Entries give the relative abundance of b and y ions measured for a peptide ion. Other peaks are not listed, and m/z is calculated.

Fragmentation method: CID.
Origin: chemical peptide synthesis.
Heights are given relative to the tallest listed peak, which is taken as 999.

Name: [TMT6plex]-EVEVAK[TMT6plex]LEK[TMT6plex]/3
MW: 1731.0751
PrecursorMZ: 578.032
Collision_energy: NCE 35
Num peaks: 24
188.642 50 y1++
359.213 509 b1
376.276 689 y1
458.281 310 b2
488.334 390 y4++
505.318 400 y2
523.852 559 y5++
557.847 819 b6++
573.387 70 y6++
587.324 519 b3
614.389 509 b7++
618.402 470 y3
637.908 649 y7++
678.911 999 b8++
686.392 270 b4
687.442 979 y8++
757.429 220 b5
975.660 50 y4
1046.697 60 y5
1114.687 20 b6
1145.766 30 y6
1227.771 20 b7
1274.808 10 y7
1356.814 20 b8

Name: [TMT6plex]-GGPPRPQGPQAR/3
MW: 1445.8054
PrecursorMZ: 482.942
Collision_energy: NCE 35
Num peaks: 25
175.119 140 y1
246.156 30 y2
264.648 10 y5++
287.192 40 b1
344.213 430 b2
347.714 639 b5++
374.215 20 y3
377.204 170 y7++
396.240 20 b6++
441.266 150 b3
455.254 30 y8++
460.269 240 b7++
471.267 180 y4
488.780 270 b8++
503.781 30 y9++
528.289 380 y5
537.306 140 b9++
538.319 50 b4
552.307 110 y10++
580.818 100 y11++
601.336 999 b10++
636.854 779 b11++
656.347 70 y6
694.420 30 b5
753.400 729 y7

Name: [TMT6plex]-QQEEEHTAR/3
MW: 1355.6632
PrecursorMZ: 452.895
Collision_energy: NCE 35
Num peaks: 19
175.119 318 y1
242.635 340 y4++
246.156 204 y2
307.156 227 y5++
347.204 999 y3
358.229 500 b1
371.678 204 y6++
436.199 386 y7++
484.263 954 y4
486.287 454 b2
500.228 363 y8++
505.741 477 b6++
556.265 227 b7++
591.783 318 b8++
613.305 431 y5
615.330 704 b3
742.348 250 y6
744.373 681 b4
873.415 409 b5

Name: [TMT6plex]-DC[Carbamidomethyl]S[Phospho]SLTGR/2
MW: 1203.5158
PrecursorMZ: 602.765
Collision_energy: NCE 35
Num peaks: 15
175.119 90 y1
232.140 130 y2
333.188 310 y3
345.197 629 b1
430.670 60 y7++
446.272 220 y4
505.228 140 b2
533.304 999 y5
672.226 60 b3
700.303 60 y6
759.258 50 b4
860.333 220 y7
872.342 170 b5
973.390 30 b6
1030.411 70 b7

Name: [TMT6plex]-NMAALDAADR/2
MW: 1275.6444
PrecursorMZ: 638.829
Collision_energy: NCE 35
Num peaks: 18
274.127 20 y5++
344.213 110 b1
361.183 10 y3
432.220 809 y4
467.227 10 y9++
475.254 100 b2
546.291 130 b3
547.247 70 y5
617.328 260 b4
660.331 30 y6
730.412 110 b5
731.368 90 y7
802.405 130 y8
845.439 999 b6
916.476 100 b7
933.446 90 y9
987.513 60 b8
1102.540 420 b9

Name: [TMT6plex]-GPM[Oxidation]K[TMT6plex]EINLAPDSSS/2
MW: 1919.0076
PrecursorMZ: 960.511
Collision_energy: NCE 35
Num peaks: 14
492.194 195 y5
563.231 97 y6
622.857 195 b7++
679.399 268 b8++
714.918 999 b9++
790.358 49 y8
820.958 609 b11++
864.474 97 b12++
907.990 146 b13++
1017.580 24 b5
1130.664 73 b6
1244.707 24 b7
1357.791 97 b8
1428.828 244 b9

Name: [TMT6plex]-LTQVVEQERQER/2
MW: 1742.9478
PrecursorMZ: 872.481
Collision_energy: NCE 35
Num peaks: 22
343.254 154 b1
432.220 179 y3
444.302 102 b2
572.361 307 b3
588.321 256 y4
656.875 51 b9++
671.429 333 b4
701.358 102 y11++
717.364 26 y5
720.904 102 b10++
770.497 333 b5
785.425 999 b11++
845.422 359 y6
899.540 512 b6
974.465 51 y7
1027.599 154 b7
1073.533 51 y8
1156.641 435 b8
1312.742 77 b9
1401.708 77 y11
1440.801 26 b10
1569.843 333 b11

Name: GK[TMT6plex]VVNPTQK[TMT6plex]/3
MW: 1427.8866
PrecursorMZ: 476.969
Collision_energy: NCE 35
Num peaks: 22
252.671 20 y2++
257.681 10 b3++
303.195 20 y3++
307.215 80 b4++
351.721 999 y4++
364.237 280 b5++
376.276 320 y1
408.742 689 y5++
412.763 80 b6++
415.287 130 b2
458.277 120 y6++
463.287 400 b7++
504.334 350 y2
507.811 20 y7++
514.355 230 b3
527.316 140 b8++
605.382 70 y3
613.423 410 b4
686.440 10 y8++
702.435 340 y4
727.466 619 b5
816.478 120 y5

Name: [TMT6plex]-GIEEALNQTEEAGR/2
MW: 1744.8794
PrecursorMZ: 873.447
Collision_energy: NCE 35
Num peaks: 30
287.192 82 b1
303.178 82 y3
395.688 20 y7++
400.276 153 b2
432.220 184 y4
452.710 20 y8++
509.252 10 y9++
529.318 408 b3
561.263 51 y5
609.291 71 y11++
658.361 632 b4
662.310 122 y6
673.813 133 y12++
729.398 479 b5
730.355 143 y13++
790.369 255 y7
842.482 999 b6
904.412 285 y8
956.525 133 b7
1017.496 316 y9
1084.584 163 b8
1088.533 469 y10
1185.631 82 b9
1217.576 235 y11
1314.674 153 b10
1346.618 235 y12
1443.716 112 b11
1459.702 82 y13
1514.754 41 b12
1571.775 214 b13

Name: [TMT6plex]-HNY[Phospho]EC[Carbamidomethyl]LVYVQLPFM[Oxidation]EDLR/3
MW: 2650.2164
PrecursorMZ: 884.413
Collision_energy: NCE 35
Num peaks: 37
288.203 20 y2
462.218 40 y7++
507.191 40 b5++
518.760 40 y8++
532.273 20 y4
563.733 120 b6++
582.790 20 y9++
613.267 210 b7++
632.324 20 y10++
679.308 10 y5
694.799 310 b8++
713.855 50 y11++
724.302 10 b3
744.333 190 b9++
763.390 20 y12++
808.362 400 b10++
819.932 40 y13++
826.376 50 y6
853.344 70 b4
864.905 999 b11++
899.947 30 y14++
913.431 10 b12++
923.429 829 y7
986.965 10 b13++
1013.375 10 b5
1036.513 230 y8
1060.483 40 b14++
1125.004 20 b15++
1126.459 40 b6
1164.572 160 y9
1182.518 40 b16++
1225.527 110 b7
1239.060 60 b17++
1263.640 40 y10
1388.591 20 b8
1426.703 40 y11
1487.659 30 b9

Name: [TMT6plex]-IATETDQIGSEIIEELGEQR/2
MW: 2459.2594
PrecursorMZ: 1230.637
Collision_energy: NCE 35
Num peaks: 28
343.254 20 b1
414.291 90 b2
489.242 70 y4
515.339 60 b3
602.326 120 y5
644.382 170 b4
731.368 200 y6
745.429 90 b5
860.456 999 b6
973.495 200 y8
988.515 350 b7
1086.579 160 y9
1101.599 350 b8
1158.620 70 b9
1215.622 50 y10
1245.652 20 b10
1302.654 90 y11
1359.675 569 y12
1374.695 150 b11
1472.759 150 y13
1487.779 130 b12
1600.863 559 b13
1715.845 80 y15
1729.906 90 b14
1816.892 130 y16
1858.948 80 b15
1945.935 40 y17
1972.032 50 b16

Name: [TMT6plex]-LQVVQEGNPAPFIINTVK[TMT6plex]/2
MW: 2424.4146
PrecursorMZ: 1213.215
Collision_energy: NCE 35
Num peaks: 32
343.254 20 b1
376.276 80 y1
471.313 250 b2
475.344 50 y2
570.381 260 b3
576.392 70 y3
669.450 320 b4
690.435 200 y4
797.508 270 b5
803.519 170 y5
916.603 100 y6
926.551 380 b6
928.528 10 y15++
983.572 180 b7
1063.671 30 y7
1097.615 999 b8
1160.724 669 y8
1194.668 30 b9
1231.761 80 y9
1265.705 440 b10
1328.814 999 y10
1442.857 110 y11
1499.878 330 y12
1509.826 70 b12
1622.910 90 b13
1628.921 130 y13
1735.994 90 b14
1756.979 110 y14
1850.037 30 b15
1856.048 90 y15
1951.085 20 b16
1955.116 30 y16